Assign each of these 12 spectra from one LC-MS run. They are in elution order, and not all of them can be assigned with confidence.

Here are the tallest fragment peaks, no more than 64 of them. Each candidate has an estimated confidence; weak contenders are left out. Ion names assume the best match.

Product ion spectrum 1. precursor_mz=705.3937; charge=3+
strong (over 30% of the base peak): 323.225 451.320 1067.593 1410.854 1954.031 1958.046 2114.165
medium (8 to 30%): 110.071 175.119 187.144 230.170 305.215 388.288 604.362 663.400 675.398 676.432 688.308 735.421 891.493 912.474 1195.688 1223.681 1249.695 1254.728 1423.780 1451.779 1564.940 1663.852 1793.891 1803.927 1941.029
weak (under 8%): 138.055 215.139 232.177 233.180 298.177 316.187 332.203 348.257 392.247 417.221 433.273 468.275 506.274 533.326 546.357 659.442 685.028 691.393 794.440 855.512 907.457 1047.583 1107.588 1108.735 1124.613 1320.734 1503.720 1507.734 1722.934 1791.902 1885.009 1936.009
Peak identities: 110.071: H immonium | 305.215: intact tag | 332.203: y3^2 | 392.247: b1 | 451.320: y1 | 468.275: b6-17^2 | 663.400: y3 | 794.440: y4 | 855.512: b5 | 891.493: y5 | 1047.583: y7 | 1067.593: b7 | 1107.588: b8-17 | 1124.613: b8 | 1195.688: a9 | 1223.681: b9 | 1320.734: b10 | 1423.780: a11 | 1451.779: b11 | 1663.852: b13 | 1722.934: y13 | 2114.165: parent
Sequence: (+304.21)-SHLGRPDGVPMPDK(+304.21) [0.99]
Modified residues: a TMTpro tag on the N-terminus and a TMTpro tag on K14; Precursor mass error: -0.3 ppm; Matched intensity: 39%; Protein's organism: Rattus norvegicus

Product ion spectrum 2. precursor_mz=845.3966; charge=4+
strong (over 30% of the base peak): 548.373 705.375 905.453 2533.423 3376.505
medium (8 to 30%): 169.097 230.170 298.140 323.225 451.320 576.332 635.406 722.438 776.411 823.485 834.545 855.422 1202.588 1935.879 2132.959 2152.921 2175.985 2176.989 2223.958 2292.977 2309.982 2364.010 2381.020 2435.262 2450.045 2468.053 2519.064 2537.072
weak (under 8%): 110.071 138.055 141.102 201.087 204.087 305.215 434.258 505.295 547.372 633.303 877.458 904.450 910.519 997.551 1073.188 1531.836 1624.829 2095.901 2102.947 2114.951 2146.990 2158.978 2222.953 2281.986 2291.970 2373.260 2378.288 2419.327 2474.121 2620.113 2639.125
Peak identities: 141.102: internal PA-28 | 169.097: internal PA | 201.087: internal AE | 298.140: internal AEP | 305.215: intact tag | 434.258: b1 | 451.320: y1 | 505.295: b2 | 548.373: y2 | 576.332: b3 | 635.406: y3 | 705.375: b4 | 722.438: y4 | 776.411: b5 | 823.485: y5 | 877.458: a6 | 905.453: b6 | 910.519: y6 | 997.551: y7 | 1202.588: b9 | 1935.879: y17 | 2095.901: b18 | 2152.921: b19 | 2158.978: y20-18 | 2176.989: y20 | 2223.958: b20 | 2292.977: b21-18 | 2364.010: b22-18 | 2474.121: y23 | 2639.125: b25-18
Sequence: (+304.21)-EAAEAEPAEPGSPSAETEGASASSTSSPK(+304.21) plus a calcium ion in place of two protons (+37.947 Da), site not determined [0.90]
Protein's organism: Rattus norvegicus

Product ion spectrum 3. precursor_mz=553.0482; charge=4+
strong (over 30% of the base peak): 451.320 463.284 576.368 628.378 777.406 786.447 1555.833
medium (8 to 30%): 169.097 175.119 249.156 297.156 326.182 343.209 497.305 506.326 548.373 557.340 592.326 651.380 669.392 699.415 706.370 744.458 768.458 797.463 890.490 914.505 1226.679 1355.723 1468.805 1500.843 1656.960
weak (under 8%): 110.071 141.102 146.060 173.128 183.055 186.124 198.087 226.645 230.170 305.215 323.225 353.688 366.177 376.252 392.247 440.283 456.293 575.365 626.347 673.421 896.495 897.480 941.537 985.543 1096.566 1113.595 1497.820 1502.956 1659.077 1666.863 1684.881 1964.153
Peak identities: 175.119: y1 | 305.215: intact tag | 440.283: a1 | 626.347: a2 | 797.463: y7 | 1113.595: y9 | 1226.679: y10 | 1355.723: y11 | 1468.805: y12 | 1555.833: y13
Sequence: (+304.21)-YE(+57.02)SLELC(+57.02)RPVLQQGR [0.25]; or (+304.21)-YESLE(+57.02)LC(+57.02)RPVLQQGR [0.15]
The site of the modification is ambiguous.

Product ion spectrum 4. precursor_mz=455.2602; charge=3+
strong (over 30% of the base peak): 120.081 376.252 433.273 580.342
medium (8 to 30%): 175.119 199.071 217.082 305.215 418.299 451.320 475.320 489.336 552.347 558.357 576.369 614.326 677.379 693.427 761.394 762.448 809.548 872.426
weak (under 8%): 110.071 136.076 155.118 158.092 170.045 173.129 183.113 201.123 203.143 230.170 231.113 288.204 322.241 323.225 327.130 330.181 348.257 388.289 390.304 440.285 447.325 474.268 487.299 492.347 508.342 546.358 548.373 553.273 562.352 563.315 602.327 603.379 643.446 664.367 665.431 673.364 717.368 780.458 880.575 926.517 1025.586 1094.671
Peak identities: 120.081: F immonium | 158.092: y1-17 | 175.119: y1 | 288.204: y2 | 305.215: intact tag | 327.130: internal GT(-18.01)GE | 330.181: y9^3 | 348.257: a1 | 376.252: b1 | 447.325: a2 | 474.268: y4 | 475.320: b2 | 603.379: b3 | 614.326: y6 | 761.394: y7 | 872.426: y8-17
Sequence: (+304.21)-AVQFGT(-18.01)GELR [0.85]
Modified residues: a TMTpro tag on the N-terminus and dehydration on T6; Precursor mass error: +0.5 ppm; Matched intensity: 34%; Protein's organism: Rattus norvegicus

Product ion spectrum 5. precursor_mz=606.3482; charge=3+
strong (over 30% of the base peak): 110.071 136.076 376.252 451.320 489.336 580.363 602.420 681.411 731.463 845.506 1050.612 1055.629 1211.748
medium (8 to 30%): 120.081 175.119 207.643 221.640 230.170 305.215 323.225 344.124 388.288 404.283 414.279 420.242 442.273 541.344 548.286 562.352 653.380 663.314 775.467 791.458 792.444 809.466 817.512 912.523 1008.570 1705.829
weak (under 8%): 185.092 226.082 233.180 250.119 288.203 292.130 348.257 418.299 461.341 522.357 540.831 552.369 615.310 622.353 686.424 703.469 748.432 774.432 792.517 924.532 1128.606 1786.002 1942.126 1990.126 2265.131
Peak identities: 136.076: Y immonium | 292.130: internal YQ | 305.215: intact tag | 348.257: a1 | 376.252: b1 | 451.320: y1 | 461.341: a2 | 489.336: b2 | 562.352: y2-18 | 580.363: y2 | 602.420: b3 | 681.411: y3 | 703.469: a4 | 731.463: b4 | 791.458: y4-18 | 792.444: y4-17 | 809.466: y4 | 817.512: a5 | 845.506: b5 | 1008.570: b6
Sequence: (+304.21)-AILENYQTEK(+304.21) [0.99]
Modified residues: a TMTpro tag on the N-terminus and a TMTpro tag on K10; Precursor mass error: +0.0 ppm; Matched intensity: 54%; Protein's organism: Rattus norvegicus

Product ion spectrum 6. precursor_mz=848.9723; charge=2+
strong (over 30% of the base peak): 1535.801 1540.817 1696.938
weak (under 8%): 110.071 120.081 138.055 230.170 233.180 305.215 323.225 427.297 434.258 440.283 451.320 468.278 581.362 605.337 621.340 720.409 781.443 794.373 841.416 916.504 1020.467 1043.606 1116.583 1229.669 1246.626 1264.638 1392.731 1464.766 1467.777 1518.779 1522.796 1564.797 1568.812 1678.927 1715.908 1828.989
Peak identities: 305.215: intact tag | 440.283: a1 | 451.320: y1 | 468.278: b1 | 581.362: b2 | 781.443: b4 | 916.504: y6 | 1116.583: y8 | 1229.669: y9 | 1246.626: b9 | 1696.938: parent
Sequence: (+304.21)-YLAEVASGEK(+304.21), carrying a sodium ion in place of a proton (+21.982 Da) at an undetermined site [0.40]

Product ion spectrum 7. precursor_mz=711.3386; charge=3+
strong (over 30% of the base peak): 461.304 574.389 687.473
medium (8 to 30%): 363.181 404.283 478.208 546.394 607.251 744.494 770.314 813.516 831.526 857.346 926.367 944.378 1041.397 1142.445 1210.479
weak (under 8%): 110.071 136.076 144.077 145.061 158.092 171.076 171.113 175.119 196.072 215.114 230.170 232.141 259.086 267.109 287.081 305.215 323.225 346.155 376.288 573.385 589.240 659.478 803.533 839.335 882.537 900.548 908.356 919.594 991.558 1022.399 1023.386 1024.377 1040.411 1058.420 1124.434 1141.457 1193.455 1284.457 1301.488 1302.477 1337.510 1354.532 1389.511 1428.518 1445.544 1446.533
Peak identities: nothing assigned
Sequence: none found

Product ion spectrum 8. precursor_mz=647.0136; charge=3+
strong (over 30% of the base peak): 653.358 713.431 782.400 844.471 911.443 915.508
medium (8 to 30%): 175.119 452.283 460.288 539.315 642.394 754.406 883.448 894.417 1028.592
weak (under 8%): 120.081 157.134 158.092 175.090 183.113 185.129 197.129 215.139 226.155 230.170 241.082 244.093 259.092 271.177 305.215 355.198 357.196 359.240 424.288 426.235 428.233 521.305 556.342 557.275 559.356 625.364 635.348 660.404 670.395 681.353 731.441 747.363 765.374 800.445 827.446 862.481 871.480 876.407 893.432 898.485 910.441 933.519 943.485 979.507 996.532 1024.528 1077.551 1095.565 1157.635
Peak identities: nothing assigned
Sequence: no confident match

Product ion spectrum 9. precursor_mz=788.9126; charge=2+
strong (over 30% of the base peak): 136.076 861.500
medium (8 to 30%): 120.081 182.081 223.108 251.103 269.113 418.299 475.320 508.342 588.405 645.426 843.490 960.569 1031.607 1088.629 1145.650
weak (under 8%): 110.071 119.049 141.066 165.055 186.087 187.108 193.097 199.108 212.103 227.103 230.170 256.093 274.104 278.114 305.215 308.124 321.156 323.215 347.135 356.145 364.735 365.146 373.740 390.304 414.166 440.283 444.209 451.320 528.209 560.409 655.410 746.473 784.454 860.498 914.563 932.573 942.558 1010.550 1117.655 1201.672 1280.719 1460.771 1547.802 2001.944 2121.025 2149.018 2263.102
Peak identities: 136.076: Y immonium | 182.081: y1 | 186.087: internal AGG | 251.103: y2-18 | 256.093: internal GTD-18 | 269.113: y2 | 274.104: internal GTD | 278.114: internal GGY | 305.215: intact tag | 308.124: internal GYS | 365.146: internal GGYS | 390.304: a1 | 414.166: y3-18 | 418.299: b1 | 475.320: b2 | 528.209: y5-18 | 560.409: a3 | 588.405: b3 | 645.426: b4 | 746.473: b5 | 843.490: b6-18 | 861.500: b6 | 932.573: a7 | 942.558: b7-18 | 960.569: b7 | 1031.607: b8 | 1088.629: b9 | 1117.655: a10 | 1145.650: b10
Sequence: (+304.21)-IGLGTDVAGGYSY [0.99]
Modified residues: a TMTpro tag on the N-terminus; Precursor mass error: +0.1 ppm; Matched intensity: 77%; Protein's organism: Rattus norvegicus

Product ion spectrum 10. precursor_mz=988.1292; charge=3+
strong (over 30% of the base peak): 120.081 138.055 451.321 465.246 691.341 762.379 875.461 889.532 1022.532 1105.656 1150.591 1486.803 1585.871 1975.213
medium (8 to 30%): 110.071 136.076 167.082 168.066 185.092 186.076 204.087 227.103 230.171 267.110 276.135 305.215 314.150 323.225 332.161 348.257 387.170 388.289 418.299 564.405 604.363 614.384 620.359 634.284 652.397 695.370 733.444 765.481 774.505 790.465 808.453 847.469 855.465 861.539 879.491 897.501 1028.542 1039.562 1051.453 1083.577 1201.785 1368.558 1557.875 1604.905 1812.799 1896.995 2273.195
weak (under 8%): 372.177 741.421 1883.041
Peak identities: 110.071: H immonium | 120.081: F immonium | 305.215: intact tag | 314.150: internal PSF-18 | 332.161: internal PSF | 465.246: b1 | 634.284: y5 | 691.341: b3 | 762.379: b4 | 847.469: a5 | 875.461: b5 | 1022.532: b6 | 1051.453: y9 | 1150.591: b7 | 1368.558: y12 | 1812.799: y16
Sequence: (+304.21)-C(+57.02)PEALFQPSFLGMESC(+57.02)GIHETTF [0.90]
Modified residues: a TMTpro tag on the N-terminus, carbamidomethylation on C1 and carbamidomethylation on C16; Precursor mass error: -0.5 ppm; Matched intensity: 40%

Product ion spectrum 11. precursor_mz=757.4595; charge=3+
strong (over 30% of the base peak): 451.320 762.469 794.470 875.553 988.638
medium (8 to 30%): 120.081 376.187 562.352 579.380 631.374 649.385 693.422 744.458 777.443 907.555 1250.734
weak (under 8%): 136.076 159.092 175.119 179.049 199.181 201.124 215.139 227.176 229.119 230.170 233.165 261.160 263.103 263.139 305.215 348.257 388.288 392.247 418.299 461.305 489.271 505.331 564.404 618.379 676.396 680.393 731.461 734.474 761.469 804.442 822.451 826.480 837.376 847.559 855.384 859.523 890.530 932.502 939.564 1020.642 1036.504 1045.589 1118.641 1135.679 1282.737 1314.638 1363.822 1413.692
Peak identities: 120.081: F immonium | 199.181: internal LI-28 | 201.124: internal SL | 215.139: internal LT | 227.176: internal LI | 229.119: internal DI | 233.165: internal LF-28 | 261.160: internal LF | 263.103: internal FD | 305.215: intact tag | 376.187: internal LFD | 392.247: b1 | 451.320: y1 | 489.271: internal ILFD | 505.331: b2 | 562.352: b3 | 579.380: y2 | 631.374: b4-18 | 649.385: b4 | 676.396: y3-17 | 693.422: y3 | 734.474: a5 | 744.458: b5-18 | 762.469: b5 | 777.443: y4-17 | 794.470: y4 | 847.559: a6 | 875.553: b6 | 890.530: y5-17 | 907.555: y5 | 988.638: b7 | 1020.642: y6 | 1118.641: y7-17 | 1135.679: parent^2 | 1250.734: b9 | 1282.737: y8 | 1363.822: b10
Sequence: (+304.21)-SLGSLILFDILTNQK(+304.21) [0.99]
Modified residues: a TMTpro tag on the N-terminus and a TMTpro tag on K15; Precursor mass error: +1.1 ppm; Matched intensity: 87%

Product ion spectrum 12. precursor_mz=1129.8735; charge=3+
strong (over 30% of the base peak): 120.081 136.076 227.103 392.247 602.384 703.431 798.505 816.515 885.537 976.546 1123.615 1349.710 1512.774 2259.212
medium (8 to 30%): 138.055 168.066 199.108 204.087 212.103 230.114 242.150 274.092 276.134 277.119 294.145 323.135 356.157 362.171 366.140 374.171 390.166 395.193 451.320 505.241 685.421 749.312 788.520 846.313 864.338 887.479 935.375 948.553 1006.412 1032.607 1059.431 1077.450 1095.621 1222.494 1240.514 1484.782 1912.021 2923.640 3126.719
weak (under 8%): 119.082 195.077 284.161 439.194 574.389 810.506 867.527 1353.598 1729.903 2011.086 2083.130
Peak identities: 120.081: F immonium | 136.076: Y immonium | 199.108: internal PE-28 | 212.103: internal QT-18 | 227.103: internal PE | 230.114: internal QT | 242.150: internal IQ | 276.134: y2-18 | 277.119: y2-17 | 294.145: y2 | 356.157: internal PGSN | 374.171: internal FPE | 390.166: internal PEY | 392.247: b1 | 395.193: y3 | 505.241: y4-18 | 574.389: a3 | 602.384: b3 | 685.421: b4-18 | 703.431: b4 | 788.520: a5 | 798.505: b5-18 | 816.515: b5 | 948.553: a6 | 976.546: b6 | 1095.621: a7 | 1123.615: b7 | 1349.710: b9 | 1484.782: a10 | 1512.774: b10
Sequence: (+304.21)-SPLTIC(+57.02)FPEYPGSNTYEDAAAYIQTQF [0.90]
Modified residues: a TMTpro tag on the N-terminus and carbamidomethylation on C6; Precursor mass error: +0.3 ppm; Matched intensity: 64%; Protein's organism: Rattus norvegicus

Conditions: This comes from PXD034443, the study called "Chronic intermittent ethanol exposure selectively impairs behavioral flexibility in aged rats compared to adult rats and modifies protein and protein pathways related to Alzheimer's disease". Sample species: Rattus norvegicus. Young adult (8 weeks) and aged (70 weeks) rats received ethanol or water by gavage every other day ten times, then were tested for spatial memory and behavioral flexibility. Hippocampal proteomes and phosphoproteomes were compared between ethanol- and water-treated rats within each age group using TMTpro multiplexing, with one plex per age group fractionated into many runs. Sample conditions: material: hippocampus; time: young adult (8 weeks old at start); tmt mix: ethanol gavage and water gavage rats; fraction: 3. Digestion of the proteins employed trypsin. Instrument | Q Exactive HF.